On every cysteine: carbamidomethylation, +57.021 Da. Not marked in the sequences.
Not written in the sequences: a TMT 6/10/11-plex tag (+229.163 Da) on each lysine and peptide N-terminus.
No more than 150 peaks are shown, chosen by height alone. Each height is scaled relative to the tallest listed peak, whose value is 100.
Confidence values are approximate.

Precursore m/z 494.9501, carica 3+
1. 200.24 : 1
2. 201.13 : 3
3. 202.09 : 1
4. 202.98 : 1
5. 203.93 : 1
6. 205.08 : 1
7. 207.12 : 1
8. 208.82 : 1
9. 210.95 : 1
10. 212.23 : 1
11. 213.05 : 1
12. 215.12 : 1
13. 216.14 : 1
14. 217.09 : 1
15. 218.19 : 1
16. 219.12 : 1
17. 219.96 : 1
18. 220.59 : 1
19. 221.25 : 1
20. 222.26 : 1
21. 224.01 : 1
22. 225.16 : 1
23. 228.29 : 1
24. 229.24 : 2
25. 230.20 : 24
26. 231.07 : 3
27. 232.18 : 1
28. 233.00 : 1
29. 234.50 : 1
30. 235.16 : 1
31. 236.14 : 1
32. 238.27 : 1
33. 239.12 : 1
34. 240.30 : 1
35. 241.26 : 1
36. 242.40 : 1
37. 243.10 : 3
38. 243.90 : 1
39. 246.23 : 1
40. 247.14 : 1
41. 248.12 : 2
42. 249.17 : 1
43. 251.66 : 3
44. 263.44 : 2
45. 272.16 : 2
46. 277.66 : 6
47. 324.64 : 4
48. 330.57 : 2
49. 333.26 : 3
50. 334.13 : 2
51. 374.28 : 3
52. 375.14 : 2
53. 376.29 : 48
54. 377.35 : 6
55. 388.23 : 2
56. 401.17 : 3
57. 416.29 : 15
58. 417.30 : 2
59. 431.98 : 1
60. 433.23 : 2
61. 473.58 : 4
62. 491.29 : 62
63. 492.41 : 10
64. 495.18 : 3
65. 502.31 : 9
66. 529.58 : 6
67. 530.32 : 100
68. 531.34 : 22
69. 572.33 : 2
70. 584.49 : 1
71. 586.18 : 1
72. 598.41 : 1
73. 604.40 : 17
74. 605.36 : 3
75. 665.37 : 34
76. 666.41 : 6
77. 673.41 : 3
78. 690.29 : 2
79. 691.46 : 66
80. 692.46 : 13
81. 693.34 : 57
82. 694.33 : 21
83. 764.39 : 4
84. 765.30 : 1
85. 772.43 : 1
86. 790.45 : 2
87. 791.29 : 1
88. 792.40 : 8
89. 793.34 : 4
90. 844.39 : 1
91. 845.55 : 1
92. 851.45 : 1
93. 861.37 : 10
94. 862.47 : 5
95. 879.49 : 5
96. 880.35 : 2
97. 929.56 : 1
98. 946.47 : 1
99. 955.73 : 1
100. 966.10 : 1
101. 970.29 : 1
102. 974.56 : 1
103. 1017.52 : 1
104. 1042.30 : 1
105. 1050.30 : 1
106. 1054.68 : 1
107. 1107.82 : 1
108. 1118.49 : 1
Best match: WNYVSLDK
Probability correct: 0.99
Mods: only the fixed ones
Formula: C64[13C]8H109N13[15N]2O18
Theoretical neutral mass: 1481.8284 Da
Backbone bonds with an ion: 7 of 7
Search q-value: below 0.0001
Protein match: Sucrase-isomaltase, intestinal (Sis, F8VQM5)
Protein's organism: Mus musculus
Order taken from the database: none
Labelled peaks: b2 = 530.32; y4 = 691.46; y2 = 491.29; b3 = 693.34; y1 = 376.29; a3 = 665.37; b2 isotope = 531.34; b3 isotope = 694.33; y3 = 604.40; b1 = 416.29; y4 isotope = 692.46; b5-H2O = 861.37; y2 isotope = 492.41; a2 = 502.31; b4 = 792.40; y1 isotope = 377.35; b5 = 879.49; b4 isotope = 793.34; y3 isotope = 605.36; y4-H2O = 673.41; b5 isotope = 880.35; y5 = 790.45; b1 isotope = 417.30; y5 isotope = 791.29

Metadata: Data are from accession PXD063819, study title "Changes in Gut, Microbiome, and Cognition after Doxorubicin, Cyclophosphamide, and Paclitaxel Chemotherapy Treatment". Organism(s): Mus musculus. Protein reduced, alkylated, chloroform/methanol extracted, trypsin digested, TMT 10-plex labelled and pooled; high-pH reversed-phase fractionation into 18 super-fractions; nanoLC C18 on Orbitrap Eclipse with SPS-MS3 reporter quantification. The proteins underwent trypsin digestion. MS/MS acquired on Orbitrap Eclipse. MS2 resolution: low (0.5 m/z tolerance).